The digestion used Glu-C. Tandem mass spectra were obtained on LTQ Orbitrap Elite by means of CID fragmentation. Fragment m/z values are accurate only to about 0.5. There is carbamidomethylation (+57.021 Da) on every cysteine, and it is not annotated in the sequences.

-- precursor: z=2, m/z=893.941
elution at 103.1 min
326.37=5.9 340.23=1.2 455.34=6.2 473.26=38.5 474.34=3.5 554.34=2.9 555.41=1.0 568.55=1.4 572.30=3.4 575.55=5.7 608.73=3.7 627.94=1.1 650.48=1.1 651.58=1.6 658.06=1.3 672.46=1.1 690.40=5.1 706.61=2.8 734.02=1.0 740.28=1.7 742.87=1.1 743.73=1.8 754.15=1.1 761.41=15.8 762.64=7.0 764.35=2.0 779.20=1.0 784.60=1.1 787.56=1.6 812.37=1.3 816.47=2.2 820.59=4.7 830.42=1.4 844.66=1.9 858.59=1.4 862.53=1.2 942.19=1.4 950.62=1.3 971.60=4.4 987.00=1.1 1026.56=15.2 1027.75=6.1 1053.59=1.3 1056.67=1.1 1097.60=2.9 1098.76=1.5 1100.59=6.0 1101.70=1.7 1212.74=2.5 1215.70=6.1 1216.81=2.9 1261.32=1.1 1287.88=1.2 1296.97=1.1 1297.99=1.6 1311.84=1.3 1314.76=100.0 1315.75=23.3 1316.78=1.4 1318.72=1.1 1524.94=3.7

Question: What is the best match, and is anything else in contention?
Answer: KAFEVDAPLEDVPIDE, probability 99%

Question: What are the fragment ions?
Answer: 1314.76 -> b(12), 473.26 -> y(4), 1315.75 -> b(12) 13C, 761.41 -> b(7), 1026.56 -> y(9), 455.34 -> y(4)-H2O, 1027.75 -> y(9) 13C, 1215.70 -> b(11), 1100.59 -> b(10), 575.55 -> b(5), 690.40 -> b(6), 820.59 -> b(15)^2, 971.60 -> b(9), 1524.94 -> b(14), 474.34 -> y(4) 13C, 572.30 -> y(5), 554.34 -> y(5)-H2O, 1216.81 -> b(11) 13C, 1097.60 -> y(10), 706.61 -> b(13)^2, 1212.74 -> y(11), 816.47 -> y(7), 1101.70 -> b(10) 13C, 1098.76 -> y(10) 13C, 555.41 -> y(5)-H2O 13C

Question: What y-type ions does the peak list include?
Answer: y4, y5, y7, y9, y10 and y11.

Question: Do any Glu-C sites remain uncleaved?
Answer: The peptide has 2, after E4 and E10.

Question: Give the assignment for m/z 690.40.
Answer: What appears at m/z 690.40 is b(6), namely the first 6 residues (KAFEVD), charge 1+.